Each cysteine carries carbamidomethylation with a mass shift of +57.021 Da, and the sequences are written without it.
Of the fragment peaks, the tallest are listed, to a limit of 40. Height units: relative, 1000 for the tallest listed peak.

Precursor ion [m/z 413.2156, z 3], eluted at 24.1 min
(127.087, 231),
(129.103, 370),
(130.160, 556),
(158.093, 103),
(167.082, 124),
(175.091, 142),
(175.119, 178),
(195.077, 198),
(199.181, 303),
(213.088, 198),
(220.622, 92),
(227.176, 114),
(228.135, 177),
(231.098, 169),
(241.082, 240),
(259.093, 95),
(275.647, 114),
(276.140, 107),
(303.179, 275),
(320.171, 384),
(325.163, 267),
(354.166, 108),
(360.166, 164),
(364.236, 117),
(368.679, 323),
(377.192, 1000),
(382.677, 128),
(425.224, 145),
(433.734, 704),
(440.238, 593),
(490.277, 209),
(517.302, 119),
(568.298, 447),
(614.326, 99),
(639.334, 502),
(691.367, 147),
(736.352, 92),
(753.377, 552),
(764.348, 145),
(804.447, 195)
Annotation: y1-NH3 158.093, y1 175.119, int. LL-CO 199.181, y3++ 220.622, int. LL 227.176, int. LN 228.135, a2 231.098, b2-H2O 241.082, b2 259.093, y4-NH3++ 276.140, y2 303.179, y5++ 320.171, b3-H2O 354.166, y6-NH3++ 368.679, y6++ 377.192, y7-NH3++ 425.224, y7++ 433.734, y3 440.238, y8++ 490.277, y4 568.298, y5 639.334, y6-NH3 736.352, y6 753.377
Plausible peptides:
#1 EELLNAQHQR | 99%
PTMs: none; Formula: C51H84N18O18; Intensity explained: 68%; Bonds covered: 8 of 9; Source protein: Coiled-coil domain-containing protein 91 (CCDC91, Q7Z6B0); Organism: Homo sapiens; Residues whose order the peaks leave open: none

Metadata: organism=Homo sapiens. MS2 fragmentation method: HCD.